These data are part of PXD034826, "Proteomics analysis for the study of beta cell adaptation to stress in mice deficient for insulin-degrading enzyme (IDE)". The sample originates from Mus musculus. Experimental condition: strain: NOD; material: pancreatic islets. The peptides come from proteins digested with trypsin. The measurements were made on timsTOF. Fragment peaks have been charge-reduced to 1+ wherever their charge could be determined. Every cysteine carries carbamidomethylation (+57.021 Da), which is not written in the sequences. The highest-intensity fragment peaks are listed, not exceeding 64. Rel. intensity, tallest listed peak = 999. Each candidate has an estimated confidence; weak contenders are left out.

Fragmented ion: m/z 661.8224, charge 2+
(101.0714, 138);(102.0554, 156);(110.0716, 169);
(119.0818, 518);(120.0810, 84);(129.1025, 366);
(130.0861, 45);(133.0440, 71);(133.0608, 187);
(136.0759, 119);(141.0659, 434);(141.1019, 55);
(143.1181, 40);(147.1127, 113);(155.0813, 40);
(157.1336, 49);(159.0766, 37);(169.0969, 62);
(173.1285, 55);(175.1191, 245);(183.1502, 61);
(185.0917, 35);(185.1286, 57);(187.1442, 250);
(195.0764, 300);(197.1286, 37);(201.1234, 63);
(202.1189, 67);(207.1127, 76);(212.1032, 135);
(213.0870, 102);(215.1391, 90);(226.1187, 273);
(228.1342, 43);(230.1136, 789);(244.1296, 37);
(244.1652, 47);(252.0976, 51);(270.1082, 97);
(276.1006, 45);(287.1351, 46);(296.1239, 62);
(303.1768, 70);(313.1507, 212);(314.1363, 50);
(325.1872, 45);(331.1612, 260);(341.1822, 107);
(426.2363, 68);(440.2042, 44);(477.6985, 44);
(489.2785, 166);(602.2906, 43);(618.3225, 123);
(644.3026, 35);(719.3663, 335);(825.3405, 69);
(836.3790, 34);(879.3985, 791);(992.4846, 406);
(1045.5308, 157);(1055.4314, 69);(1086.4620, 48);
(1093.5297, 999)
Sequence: TQTLCTESVQR 99%
Mods: only the fixed ones
Share of listed intensity explained: 57%
Bond coverage: 8 of 10
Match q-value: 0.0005
Source protein: A-kinase anchor protein SPHKAP (Sphkap, Q6NSW3)
Location: 654-664
Neutral mass: 1321.630 Da
Assigned peaks: 175.1191 (y1), 303.1768 (y2), 489.2785 (y4), 618.3225 (y5), 719.3663 (y6), 879.3985 (y7), 440.2042 (y7++), 992.4846 (y8), 1093.5297 (y9), 230.1136 (b2), 331.1612 (b3), 602.2906 (y10-H2O++), 212.1032 (b2-H2O), 213.0870 (b2-NH3), 313.1507 (b3-H2O), 314.1363 (b3-NH3), 426.2363 (b4-H2O), 202.1189 (a2), 187.1442 (int(TL-CO)), 197.1286 (int(TL-H2O)), 215.1391 (int(TL)), 228.1342 (int(VQ)), 101.0714 (immonium Q), 102.0554 (immonium E), 133.0440 (immonium C(cam))